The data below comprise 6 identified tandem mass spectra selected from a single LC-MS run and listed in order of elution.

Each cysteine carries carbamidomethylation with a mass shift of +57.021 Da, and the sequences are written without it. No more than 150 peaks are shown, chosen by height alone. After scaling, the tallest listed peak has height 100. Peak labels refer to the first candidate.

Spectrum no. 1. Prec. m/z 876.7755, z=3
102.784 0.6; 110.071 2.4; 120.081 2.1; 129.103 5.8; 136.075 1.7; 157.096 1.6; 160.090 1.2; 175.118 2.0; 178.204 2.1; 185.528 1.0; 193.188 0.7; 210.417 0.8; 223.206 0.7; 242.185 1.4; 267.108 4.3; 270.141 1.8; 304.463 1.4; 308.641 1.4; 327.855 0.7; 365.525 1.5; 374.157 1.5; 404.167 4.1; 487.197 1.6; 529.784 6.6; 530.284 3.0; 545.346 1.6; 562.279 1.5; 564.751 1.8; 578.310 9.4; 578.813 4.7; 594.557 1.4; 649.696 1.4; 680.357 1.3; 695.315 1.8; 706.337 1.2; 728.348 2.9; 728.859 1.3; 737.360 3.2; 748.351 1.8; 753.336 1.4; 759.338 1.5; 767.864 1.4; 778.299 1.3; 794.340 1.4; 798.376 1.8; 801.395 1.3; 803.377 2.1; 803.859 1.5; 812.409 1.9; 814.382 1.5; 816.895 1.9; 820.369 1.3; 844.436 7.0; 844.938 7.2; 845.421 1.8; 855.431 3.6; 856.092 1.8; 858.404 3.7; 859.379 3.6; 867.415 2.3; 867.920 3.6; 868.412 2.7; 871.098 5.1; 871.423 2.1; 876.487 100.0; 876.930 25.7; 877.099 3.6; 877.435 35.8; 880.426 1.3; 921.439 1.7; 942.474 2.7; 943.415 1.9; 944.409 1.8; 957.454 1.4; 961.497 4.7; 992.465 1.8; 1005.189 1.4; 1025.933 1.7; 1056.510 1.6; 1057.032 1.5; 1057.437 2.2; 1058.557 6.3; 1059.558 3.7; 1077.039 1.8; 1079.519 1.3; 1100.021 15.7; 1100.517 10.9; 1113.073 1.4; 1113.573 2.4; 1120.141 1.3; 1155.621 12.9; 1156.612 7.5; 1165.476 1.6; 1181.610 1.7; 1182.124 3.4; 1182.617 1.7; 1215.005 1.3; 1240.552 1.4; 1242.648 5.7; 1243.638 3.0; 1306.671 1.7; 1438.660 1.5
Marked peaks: y(11) at 1155.62, y(11) 2+ at 578.31, y(10) 2+ at 529.78, y(10) at 1058.56, y(12) at 1242.65, precursor-NH3 3+ at 871.10, y(9) at 961.50, y(11) 2+ M+1 at 578.81, b(2) at 267.11, b(3) at 404.17, y(10) M+1 at 1059.56, b(13) 2+ at 737.36, y(10) 2+ M+1 at 530.28, b(13)-H2O 2+ at 728.35, y(21) 2+ M+1 at 1113.57, imm H at 110.07, imm F at 120.08, y(1) at 175.12, y(22) 2+ at 1181.61, y(5) at 545.35, b(11)-H2O at 1240.55, y(21) 2+ at 1113.07
Match: EHHINTDNPSLKSPPPGFDSVIAR
ID confidence: 90%
Modifications: none | Molecular formula: C115H178N34O37

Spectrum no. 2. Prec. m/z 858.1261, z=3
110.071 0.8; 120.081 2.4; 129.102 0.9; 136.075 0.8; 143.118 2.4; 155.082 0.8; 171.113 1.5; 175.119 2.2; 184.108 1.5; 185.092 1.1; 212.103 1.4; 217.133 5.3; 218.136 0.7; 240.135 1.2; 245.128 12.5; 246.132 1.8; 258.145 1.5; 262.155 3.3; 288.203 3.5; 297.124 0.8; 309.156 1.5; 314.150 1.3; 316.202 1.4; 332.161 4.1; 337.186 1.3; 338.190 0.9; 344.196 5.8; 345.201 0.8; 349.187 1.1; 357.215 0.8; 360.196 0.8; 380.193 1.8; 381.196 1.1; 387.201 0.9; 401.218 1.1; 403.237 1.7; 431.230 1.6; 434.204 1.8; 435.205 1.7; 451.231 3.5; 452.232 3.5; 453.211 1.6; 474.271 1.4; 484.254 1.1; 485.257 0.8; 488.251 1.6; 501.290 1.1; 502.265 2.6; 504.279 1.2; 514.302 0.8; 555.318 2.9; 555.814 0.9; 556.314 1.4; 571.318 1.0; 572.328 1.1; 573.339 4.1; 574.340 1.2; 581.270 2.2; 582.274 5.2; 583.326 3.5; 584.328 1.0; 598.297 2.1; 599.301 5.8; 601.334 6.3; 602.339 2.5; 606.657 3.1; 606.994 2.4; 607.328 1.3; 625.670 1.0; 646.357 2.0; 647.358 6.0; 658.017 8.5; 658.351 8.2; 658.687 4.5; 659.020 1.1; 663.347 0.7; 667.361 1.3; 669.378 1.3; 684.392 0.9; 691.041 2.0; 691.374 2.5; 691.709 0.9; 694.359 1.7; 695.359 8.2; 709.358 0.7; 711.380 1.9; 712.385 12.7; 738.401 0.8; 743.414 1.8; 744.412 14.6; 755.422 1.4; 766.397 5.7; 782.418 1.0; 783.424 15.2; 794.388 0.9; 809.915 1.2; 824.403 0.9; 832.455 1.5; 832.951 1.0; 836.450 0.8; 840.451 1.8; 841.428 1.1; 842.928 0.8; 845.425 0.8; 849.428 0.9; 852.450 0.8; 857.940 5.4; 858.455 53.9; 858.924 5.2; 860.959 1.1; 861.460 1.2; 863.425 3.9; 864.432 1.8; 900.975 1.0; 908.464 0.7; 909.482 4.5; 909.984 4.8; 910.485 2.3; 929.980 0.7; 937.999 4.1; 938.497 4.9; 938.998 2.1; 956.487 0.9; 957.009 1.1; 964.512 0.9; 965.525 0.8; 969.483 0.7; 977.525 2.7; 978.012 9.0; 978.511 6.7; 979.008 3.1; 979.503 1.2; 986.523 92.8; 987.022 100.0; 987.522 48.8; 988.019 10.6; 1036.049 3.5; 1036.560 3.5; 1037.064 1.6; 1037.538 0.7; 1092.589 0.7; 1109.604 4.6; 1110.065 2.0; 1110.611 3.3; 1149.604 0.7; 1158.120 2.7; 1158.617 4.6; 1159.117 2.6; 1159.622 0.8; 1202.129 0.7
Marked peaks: y(18) 2+ M+1 at 987.02, y(18) 2+ at 986.52, y(18) 2+ M+2 at 987.52, int PF at 245.13, y(18) 2+ M+3 at 988.02, y(18)-NH3 2+ at 978.01, y(18)-NH3 2+ M+1 at 978.51, b(6) at 601.33, int PFV at 344.20, int PF-CO at 217.13, y(17) 2+ M+1 at 938.50, y(9) at 1109.60, y(21) 2+ M+1 at 1158.62, b(10) at 909.48, y(17) 2+ at 938.00, int SPF at 332.16, a(6) at 573.34, y(2) at 288.20, y(19) 2+ at 1036.05, b(6)-H2O at 583.33, y(9) M+1 at 1110.61, y(18)-NH3 2+ M+2 at 979.01, y(9) 2+ at 555.32, y(18)-H2O 2+ at 977.53, y(21) 2+ at 1158.12, b(5) at 502.27, y(21) 2+ M+2 at 1159.12, b(6) M+1 at 602.34, a(2) at 143.12, imm F at 120.08, b(10) M+1 at 910.49, y(1) at 175.12, y(17) 2+ M+2 at 939.00, int PF M+1 at 246.13, int SPFV at 431.23, b(3) at 258.15, y(14) 2+ at 832.46, int PGPG at 309.16, b(2) at 171.11, int GPG at 212.10, b(8) at 755.42, a(5) at 474.27, b(4)-H2O at 337.19, int SPF-H2O at 314.15, y(15) 2+ M+1 at 861.46, a(6) M+1 at 574.34, b(3)-H2O at 240.14, y(18)-NH3 2+ M+3 at 979.50, y(4) at 504.28, int SP at 185.09, y(15) 2+ at 860.96, b(5)-H2O at 484.25, int FVPG at 401.22, b(19) 2+ at 957.01, y(14) 2+ M+1 at 832.95, y(16)-NH3 2+ at 900.98, b(6)-H2O M+1 at 584.33, int PFV M+1 at 345.20, imm H at 110.07, b(9) at 852.45, y(21) 2+ M+3 at 1159.62, int PG at 155.08, y(11) 2+ at 663.35, int PF-CO M+1 at 218.14, y(21)-NH3 2+ at 1149.60, y(9)-NH3 at 1092.59
Match: GLSPFVPGPGPLQTDLHAQRSEIR
ID confidence: 99%
Modifications: none | Molecular formula: C114H182N34O34

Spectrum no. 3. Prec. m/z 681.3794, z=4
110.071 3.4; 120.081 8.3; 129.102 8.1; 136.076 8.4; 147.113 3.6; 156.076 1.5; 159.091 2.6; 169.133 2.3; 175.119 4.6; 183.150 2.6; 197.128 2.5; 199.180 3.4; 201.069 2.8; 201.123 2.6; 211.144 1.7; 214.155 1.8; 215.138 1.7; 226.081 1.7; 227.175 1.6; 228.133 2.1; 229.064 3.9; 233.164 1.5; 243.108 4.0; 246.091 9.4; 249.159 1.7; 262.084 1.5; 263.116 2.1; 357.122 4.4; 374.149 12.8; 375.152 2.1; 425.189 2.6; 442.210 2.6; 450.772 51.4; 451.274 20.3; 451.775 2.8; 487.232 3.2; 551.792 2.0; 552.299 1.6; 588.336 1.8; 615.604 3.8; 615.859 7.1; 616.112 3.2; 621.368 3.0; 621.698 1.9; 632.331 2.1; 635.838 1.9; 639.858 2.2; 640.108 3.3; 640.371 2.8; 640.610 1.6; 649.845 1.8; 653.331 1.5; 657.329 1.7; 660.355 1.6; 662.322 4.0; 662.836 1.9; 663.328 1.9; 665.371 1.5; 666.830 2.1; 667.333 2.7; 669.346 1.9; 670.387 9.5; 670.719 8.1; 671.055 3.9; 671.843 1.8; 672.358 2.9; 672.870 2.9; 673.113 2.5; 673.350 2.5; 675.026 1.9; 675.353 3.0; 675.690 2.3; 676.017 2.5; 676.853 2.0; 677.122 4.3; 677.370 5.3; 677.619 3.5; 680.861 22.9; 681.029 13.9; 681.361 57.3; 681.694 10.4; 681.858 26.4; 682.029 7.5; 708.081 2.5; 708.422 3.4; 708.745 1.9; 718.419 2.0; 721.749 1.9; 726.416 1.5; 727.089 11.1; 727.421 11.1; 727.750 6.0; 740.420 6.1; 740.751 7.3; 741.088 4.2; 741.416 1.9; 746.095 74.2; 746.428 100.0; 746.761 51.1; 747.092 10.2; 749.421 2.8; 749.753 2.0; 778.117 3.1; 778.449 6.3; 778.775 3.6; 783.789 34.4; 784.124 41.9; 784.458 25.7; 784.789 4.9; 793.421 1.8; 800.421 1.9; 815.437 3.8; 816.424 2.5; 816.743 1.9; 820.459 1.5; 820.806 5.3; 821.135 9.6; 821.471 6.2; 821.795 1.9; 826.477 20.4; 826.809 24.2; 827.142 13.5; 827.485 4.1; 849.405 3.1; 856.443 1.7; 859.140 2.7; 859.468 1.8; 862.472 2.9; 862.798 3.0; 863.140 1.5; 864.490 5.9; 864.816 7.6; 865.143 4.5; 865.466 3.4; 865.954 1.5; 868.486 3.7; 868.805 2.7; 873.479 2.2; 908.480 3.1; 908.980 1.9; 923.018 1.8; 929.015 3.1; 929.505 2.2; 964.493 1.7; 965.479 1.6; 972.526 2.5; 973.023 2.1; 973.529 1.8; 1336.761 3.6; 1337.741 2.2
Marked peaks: y(20) 3+ M+1 at 746.43, y(20) 3+ at 746.10, y(7) 2+ at 450.77, y(20) 3+ M+2 at 746.76, y(21) 3+ M+1 at 784.12, y(21) 3+ at 783.79, y(21) 3+ M+2 at 784.46, y(22) 3+ M+1 at 826.81, y(22) 3+ at 826.48, y(7) 2+ M+1 at 451.27, y(22) 3+ M+2 at 827.14, b(3) at 374.15, y(19) 3+ M+1 at 727.42, y(19) 3+ at 727.09, y(20) 3+ M+3 at 747.09, y(17) 3+ at 670.39, b(2) at 246.09, imm F at 120.08, y(17) 3+ M+1 at 670.72, y(19) 3+ M+2 at 727.75, y(23) 3+ at 864.49, precursor-NH3 4+ M+1 at 677.37, y(21) 3+ M+3 at 784.79, y(1) at 175.12, b(3)-NH3 at 357.12, precursor-NH3 4+ at 677.12, int NQ at 243.11, y(17) 3+ M+2 at 671.06, b(2)-NH3 at 229.06, precursor-NH3 4+ M+2 at 677.62, b(4) at 487.23, y(16) 3+ at 621.37, y(7) 2+ M+2 at 451.78, int PL-CO at 183.15, y(18) 3+ at 708.08, int LGG at 228.13, b(3) M+1 at 375.15, y(12) 2+ at 718.42, y(16) 3+ M+1 at 621.70, y(16)-NH3 2+ at 923.02, y(15) 3+ at 588.34, int PL at 211.14
Match: MNQLGGLFVNGRPLPLDTRQQIVR
ID confidence: 99%
Modifications: none | Molecular formula: C119H200N38O33S

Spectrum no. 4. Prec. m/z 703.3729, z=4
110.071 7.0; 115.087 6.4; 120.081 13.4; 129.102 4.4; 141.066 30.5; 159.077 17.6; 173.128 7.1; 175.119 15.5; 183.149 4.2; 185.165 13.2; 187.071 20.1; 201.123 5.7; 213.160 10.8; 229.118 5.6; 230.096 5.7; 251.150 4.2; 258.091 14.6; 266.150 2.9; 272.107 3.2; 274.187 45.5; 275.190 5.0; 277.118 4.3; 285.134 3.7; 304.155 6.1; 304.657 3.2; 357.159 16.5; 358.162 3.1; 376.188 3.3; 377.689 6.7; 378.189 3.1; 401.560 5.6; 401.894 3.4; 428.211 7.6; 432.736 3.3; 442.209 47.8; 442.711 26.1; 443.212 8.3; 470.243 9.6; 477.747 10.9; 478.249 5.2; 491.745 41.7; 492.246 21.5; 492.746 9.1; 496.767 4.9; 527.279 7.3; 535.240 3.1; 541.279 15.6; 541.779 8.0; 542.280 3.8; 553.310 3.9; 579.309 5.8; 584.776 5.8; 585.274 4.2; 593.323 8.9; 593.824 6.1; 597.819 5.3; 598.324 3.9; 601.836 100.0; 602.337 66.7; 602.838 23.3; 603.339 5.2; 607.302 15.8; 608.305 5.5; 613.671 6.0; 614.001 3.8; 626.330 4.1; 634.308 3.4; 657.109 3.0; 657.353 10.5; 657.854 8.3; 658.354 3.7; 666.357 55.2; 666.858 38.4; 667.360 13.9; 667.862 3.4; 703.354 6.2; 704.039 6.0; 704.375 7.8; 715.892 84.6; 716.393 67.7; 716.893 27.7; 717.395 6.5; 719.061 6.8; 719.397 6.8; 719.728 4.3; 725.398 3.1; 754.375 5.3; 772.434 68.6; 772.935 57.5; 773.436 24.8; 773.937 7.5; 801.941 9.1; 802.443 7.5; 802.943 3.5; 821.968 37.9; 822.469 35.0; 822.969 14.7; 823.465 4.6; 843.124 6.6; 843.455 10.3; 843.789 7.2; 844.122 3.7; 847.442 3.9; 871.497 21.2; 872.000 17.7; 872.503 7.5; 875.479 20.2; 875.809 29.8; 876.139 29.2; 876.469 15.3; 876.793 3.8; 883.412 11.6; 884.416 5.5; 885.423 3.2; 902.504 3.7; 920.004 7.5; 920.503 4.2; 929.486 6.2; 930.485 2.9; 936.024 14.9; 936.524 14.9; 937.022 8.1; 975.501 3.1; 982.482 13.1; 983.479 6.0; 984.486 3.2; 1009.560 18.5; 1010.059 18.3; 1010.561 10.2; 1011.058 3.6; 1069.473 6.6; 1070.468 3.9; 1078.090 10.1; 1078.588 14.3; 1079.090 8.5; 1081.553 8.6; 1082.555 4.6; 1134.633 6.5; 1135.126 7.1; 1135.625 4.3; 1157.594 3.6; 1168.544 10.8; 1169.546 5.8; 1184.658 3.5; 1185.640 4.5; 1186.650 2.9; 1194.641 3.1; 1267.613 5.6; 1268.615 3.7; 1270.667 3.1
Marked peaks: y(10) 2+ at 601.84, y(12) 2+ at 715.89, y(13) 2+ at 772.43, y(12) 2+ M+1 at 716.39, y(10) 2+ M+1 at 602.34, y(13) 2+ M+1 at 772.94, y(11) 2+ at 666.36, y(2) at 274.19, y(11) 2+ M+1 at 666.86, y(14) 2+ at 821.97, y(14) 2+ M+1 at 822.47, y(22) 3+ M+1 at 875.81, y(22) 3+ M+2 at 876.14, y(12) 2+ M+2 at 716.89, y(13) 2+ M+2 at 773.44, y(10) 2+ M+2 at 602.84, y(15) 2+ at 871.50, y(22) 3+ at 875.48, b(2) at 187.07, y(17) 2+ at 1009.56, y(17) 2+ M+1 at 1010.06, y(15) 2+ M+1 at 872.00, a(2) at 159.08, int PCV at 357.16, int PCVLH at 607.30, y(1) at 175.12, y(22) 3+ M+3 at 876.47, y(16) 2+ M+1 at 936.52, y(16) 2+ at 936.02, y(14) 2+ M+2 at 822.97, int PC at 258.09, y(18) 2+ M+1 at 1078.59, y(11) 2+ M+2 at 667.36, imm F at 120.08, int VL-CO at 185.17, int VL at 213.16, b(10) at 1168.54, y(11)-H2O 2+ at 657.35, y(21) 3+ M+1 at 843.46, y(17) 2+ M+2 at 1010.56, y(18) 2+ at 1078.09, int PCVL at 470.24, y(10)-NH3 2+ at 593.32, y(18) 2+ M+2 at 1079.09, y(11)-H2O 2+ M+1 at 657.85, y(16) 2+ M+2 at 937.02, y(13) 2+ M+3 at 773.94, y(15) 2+ M+2 at 872.50, y(21) 3+ M+2 at 843.79, y(19) 2+ M+1 at 1135.13, imm H at 110.07, y(18) 3+ at 719.06, y(18) 3+ M+1 at 719.40, b(9) at 1069.47, y(21) 3+ at 843.12, y(12) 2+ M+3 at 717.40, y(19) 2+ at 1134.63, y(10)-NH3 2+ M+1 at 593.82, b(10) M+1 at 1169.55, b(10) 2+ at 584.78, int PC-CO at 230.10, int EV-CO at 201.12, int EV at 229.12, b(11) at 1267.61, y(10) 3+ at 401.56, int PCVLH M+1 at 608.31, int PCVLHF at 754.38, y(10) 2+ M+3 at 603.34, y(2) M+1 at 275.19, y(8) 2+ at 496.77, y(14) 2+ M+3 at 823.47, y(10)-NH3 at 1185.64, int FE at 277.12, y(18) 3+ M+2 at 719.73, y(19) 2+ M+2 at 1135.63, b(10) 2+ M+1 at 585.27, int LH at 251.15, y(7)-NH3 at 847.44, b(9) M+1 at 1070.47, y(9) 2+ at 553.31, b(11) M+1 at 1268.62, int HF at 285.13, y(11)-H2O 2+ M+2 at 658.35, y(21) 3+ M+3 at 844.12, y(17) 2+ M+3 at 1011.06, y(10)-H2O at 1184.66, b(11) 2+ at 634.31, y(11) 2+ M+3 at 667.86, y(10) 3+ M+1 at 401.89, y(7) 2+ at 432.74, int FEV at 376.19, int PCV M+1 at 358.16, y(8)-NH3 at 975.50, b(9) 2+ at 535.24, y(10)-NH3 M+1 at 1186.65
Match: ADPCVLHFEVVLVEPLQSFRAEVR
ID confidence: 99%
Modifications: only the fixed ones | Molecular formula: C127H200N34O36S

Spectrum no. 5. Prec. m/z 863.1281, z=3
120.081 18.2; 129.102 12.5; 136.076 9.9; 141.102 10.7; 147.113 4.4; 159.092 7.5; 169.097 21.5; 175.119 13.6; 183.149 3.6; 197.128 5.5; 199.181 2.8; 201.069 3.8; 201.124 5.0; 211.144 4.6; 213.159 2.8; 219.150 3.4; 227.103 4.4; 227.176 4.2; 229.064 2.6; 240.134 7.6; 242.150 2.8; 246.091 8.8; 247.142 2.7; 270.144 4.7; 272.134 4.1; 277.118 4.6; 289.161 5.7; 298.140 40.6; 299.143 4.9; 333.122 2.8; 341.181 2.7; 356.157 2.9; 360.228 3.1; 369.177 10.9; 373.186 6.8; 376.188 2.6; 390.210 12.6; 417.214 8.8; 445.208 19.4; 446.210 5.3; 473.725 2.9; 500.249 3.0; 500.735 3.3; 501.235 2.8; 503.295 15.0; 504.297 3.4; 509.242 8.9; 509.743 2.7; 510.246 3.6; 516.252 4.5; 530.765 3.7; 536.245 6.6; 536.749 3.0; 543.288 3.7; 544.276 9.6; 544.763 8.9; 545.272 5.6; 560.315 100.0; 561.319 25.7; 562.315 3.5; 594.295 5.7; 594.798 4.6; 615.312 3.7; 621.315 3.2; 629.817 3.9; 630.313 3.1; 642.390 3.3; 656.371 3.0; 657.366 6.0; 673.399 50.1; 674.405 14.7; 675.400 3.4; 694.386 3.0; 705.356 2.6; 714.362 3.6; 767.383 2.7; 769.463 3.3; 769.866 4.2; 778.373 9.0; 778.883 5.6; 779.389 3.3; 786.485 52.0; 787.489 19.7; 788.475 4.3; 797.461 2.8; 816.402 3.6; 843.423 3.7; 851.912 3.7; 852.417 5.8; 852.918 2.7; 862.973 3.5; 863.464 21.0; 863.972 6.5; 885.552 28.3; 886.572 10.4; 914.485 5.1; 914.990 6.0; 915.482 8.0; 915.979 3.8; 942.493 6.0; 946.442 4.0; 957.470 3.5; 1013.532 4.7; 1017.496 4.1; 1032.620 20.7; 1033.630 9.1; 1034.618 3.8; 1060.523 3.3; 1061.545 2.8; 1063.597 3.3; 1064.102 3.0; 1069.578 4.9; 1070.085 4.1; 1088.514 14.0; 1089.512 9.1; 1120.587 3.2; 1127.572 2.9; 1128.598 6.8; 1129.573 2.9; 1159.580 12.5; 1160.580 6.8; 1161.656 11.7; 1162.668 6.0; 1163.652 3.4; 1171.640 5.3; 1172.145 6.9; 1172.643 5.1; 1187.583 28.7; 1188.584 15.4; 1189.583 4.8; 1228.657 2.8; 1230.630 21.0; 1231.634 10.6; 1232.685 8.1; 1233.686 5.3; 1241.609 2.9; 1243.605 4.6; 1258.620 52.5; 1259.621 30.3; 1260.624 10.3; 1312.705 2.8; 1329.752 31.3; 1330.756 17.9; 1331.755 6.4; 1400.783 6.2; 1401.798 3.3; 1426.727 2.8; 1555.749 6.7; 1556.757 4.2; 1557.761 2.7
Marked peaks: y(5) at 560.32, b(12) at 1258.62, y(7) at 786.49, y(6) at 673.40, int PAE at 298.14, y(12) at 1329.75, b(12) M+1 at 1259.62, b(11) at 1187.58, y(8) at 885.55, y(5) M+1 at 561.32, int AP at 169.10, a(12) at 1230.63, y(9) at 1032.62, y(7) M+1 at 787.49, int PAEF at 445.21, imm F at 120.08, y(12) M+1 at 1330.76, b(11) M+1 at 1188.58, y(4) at 503.30, y(6) M+1 at 674.41, b(10) at 1088.51, y(1) at 175.12, y(3) at 390.21, y(10) at 1161.66, int APAE at 369.18, int AP-CO at 141.10, a(12) M+1 at 1231.63, b(12) M+2 at 1260.62, int PAEFV at 544.28, b(10) M+1 at 1089.51, y(9) M+1 at 1033.63, b(15) 2+ at 778.37, b(9) 2+ at 509.24, b(10) 2+ at 544.76, b(2) at 246.09, y(11) at 1232.69, int APA at 240.13, y(22) 2+ M+1 at 1172.15, y(3)-NH3 at 373.19, b(15) at 1555.75, b(10)-NH3 2+ at 536.25, y(12) M+2 at 1331.76, y(13) at 1400.78, y(10) M+1 at 1162.67, b(16) 2+ M+1 at 852.42, y(2) at 289.16, b(11) 2+ at 594.30, int PAEF M+1 at 446.21, y(22) 2+ at 1171.64, y(11) M+1 at 1233.69, y(22) 2+ M+2 at 1172.64, int PAE M+1 at 299.14, b(11) M+2 at 1189.58, b(11) 2+ M+1 at 594.80, int EF at 277.12, int LL at 227.18, b(15)-NH3 2+ at 769.87, b(15) M+1 at 1556.76, y(2)-NH3 at 272.13, b(8) at 946.44, b(12) 2+ at 629.82, b(16) 2+ at 851.91, y(5)-NH3 at 543.29, y(4) M+1 at 504.30, int FV-CO at 219.15, y(20) 2+ at 1063.60, y(13) M+1 at 1401.80, b(9)-NH3 2+ at 500.74, a(10) at 1060.52, y(7)-NH3 at 769.46, int FVL at 360.23, b(12) 2+ M+1 at 630.31, y(6)-NH3 at 656.37, y(20) 2+ M+1 at 1064.10, b(10)-NH3 2+ M+1 at 536.75, b(8) 2+ at 473.73, b(12)-NH3 at 1241.61, b(9)-NH3 2+ M+1 at 501.24, y(12)-NH3 at 1312.71, int LL-CO at 199.18, int VL at 213.16, y(23) 2+ at 1228.66, b(3) at 333.12, b(14) at 1426.73, int AAV at 242.15, b(16) 2+ M+2 at 852.92, b(9) 2+ M+1 at 509.74, b(15) M+2 at 1557.76, int FV at 247.14, int EFV at 376.19, b(14)-NH3 2+ at 705.36, b(2)-NH3 at 229.06
Match: MNSENLTRAAVAPAEFVLLGITNR
ID confidence: 99%
Modifications: none | Molecular formula: C112H187N33O35S

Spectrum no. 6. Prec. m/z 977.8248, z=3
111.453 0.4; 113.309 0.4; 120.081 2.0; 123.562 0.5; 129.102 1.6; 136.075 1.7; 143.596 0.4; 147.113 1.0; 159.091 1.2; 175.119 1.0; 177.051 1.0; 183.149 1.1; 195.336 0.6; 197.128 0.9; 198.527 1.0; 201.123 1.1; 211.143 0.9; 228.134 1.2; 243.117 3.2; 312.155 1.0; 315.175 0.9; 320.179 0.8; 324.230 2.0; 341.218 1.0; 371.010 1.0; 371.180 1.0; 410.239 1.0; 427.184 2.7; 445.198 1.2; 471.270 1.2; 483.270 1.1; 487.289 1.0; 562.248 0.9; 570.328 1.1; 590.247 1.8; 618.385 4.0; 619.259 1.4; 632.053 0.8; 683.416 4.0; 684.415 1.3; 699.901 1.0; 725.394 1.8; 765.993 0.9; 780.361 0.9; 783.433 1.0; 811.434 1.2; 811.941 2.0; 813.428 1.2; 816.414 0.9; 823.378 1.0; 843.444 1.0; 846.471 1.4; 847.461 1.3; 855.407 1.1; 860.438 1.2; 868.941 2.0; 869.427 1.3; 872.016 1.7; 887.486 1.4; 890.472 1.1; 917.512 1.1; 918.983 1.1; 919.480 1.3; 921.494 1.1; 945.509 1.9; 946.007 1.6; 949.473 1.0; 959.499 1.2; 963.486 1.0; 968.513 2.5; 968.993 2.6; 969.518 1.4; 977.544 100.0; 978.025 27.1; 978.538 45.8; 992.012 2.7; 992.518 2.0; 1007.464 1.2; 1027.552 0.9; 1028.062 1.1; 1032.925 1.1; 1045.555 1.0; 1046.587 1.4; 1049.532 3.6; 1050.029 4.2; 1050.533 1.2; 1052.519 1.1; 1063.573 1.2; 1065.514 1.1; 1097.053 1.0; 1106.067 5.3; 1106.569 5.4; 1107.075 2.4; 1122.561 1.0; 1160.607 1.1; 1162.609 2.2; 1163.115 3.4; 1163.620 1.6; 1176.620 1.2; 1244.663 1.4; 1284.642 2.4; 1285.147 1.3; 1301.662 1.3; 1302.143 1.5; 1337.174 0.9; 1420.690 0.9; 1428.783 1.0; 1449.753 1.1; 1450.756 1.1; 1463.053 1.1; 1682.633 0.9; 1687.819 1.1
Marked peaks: y(18) 2+ M+1 at 1106.57, y(18) 2+ at 1106.07, y(17) 2+ M+1 at 1050.03, y(17) 2+ at 1049.53, y(19) 2+ M+1 at 1163.12, y(16) 2+ at 992.01, b(4)-H2O at 427.18, y(18) 2+ M+2 at 1107.08, y(19) 2+ at 1162.61, imm F at 120.08, y(14) 2+ at 868.94, y(16) 2+ M+1 at 992.52, y(13) 2+ M+1 at 811.94, y(11) 2+ at 725.39, b(5)-H2O at 590.25, imm Y at 136.08, y(1)-H2O at 129.10, y(19) 2+ M+2 at 1163.62, y(21) 2+ at 1301.66, y(13) 2+ at 811.43, y(14)-NH3 2+ at 860.44, b(4) at 445.20, y(17) 2+ M+2 at 1050.53, y(11) at 1449.75, y(11) M+1 at 1450.76, b(3)-H2O at 312.16, y(18)-H2O 2+ at 1097.05, y(1) at 147.11, b(7)-H2O at 816.41
Match: ESLDYLLDFVDATPEFQRFHFTLK
ID confidence: 90%
Modifications: none | Molecular formula: C138H199N31O40

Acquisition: Recorded for this sample: run type: standard. Fragmentation method: HCD. Material: synthetic peptides.